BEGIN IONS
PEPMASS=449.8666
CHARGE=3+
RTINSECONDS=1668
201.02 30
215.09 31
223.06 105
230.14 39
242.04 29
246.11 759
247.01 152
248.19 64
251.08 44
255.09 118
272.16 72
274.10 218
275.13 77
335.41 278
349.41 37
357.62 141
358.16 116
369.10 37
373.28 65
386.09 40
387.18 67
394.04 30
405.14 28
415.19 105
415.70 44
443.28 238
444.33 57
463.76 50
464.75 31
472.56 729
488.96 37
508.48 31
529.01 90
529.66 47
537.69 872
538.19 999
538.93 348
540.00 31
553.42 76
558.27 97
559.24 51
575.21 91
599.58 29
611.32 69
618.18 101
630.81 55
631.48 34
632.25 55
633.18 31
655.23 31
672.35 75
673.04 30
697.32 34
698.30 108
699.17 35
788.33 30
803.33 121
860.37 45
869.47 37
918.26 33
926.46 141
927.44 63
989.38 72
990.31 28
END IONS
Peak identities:
m/z 272.16: y(2)
m/z 386.09: y(3)
m/z 443.28: y(4)
m/z 558.27: y(5)
m/z 357.62: y(6)++
m/z 415.19: y(7)++
m/z 472.56: y(9)++
m/z 538.19: y(10)++
m/z 630.81: y(11)++
m/z 274.10: b(2)
m/z 405.14: b(3)
m/z 255.09: y(2)-NH3
m/z 926.46: y(9)-NH3
m/z 246.11: a(2)
m/z 444.33: y(4) M+1
m/z 927.44: y(9)-NH3 M+1
What it could be:
#1 SWMGGDRDGNPR: confident, 99%
Mods: none
Molecular formula: C54H82N20O19S
Calculated monoisotopic mass: 1346.5786 Da
Error: -0.5 ppm
Backbone bonds with an ion: 9 of 11
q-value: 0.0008

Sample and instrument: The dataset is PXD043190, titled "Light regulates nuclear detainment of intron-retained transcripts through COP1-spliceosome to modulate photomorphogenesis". The sample was sourced from Arabidopsis thaliana. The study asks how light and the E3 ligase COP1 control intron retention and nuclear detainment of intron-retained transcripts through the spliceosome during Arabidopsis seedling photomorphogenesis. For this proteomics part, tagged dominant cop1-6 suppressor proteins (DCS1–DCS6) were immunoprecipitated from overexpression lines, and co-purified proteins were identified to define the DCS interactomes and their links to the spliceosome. Conditions of this sample: genotype: DCS5 overexpression (YFP tag); treatment: immunoprecipitation bait DCS5 (YFP tag). Protein cleavage by trypsin. How were the spectra acquired? On Orbitrap Fusion, using HCD. Fragment tolerance: 0.5 m/z.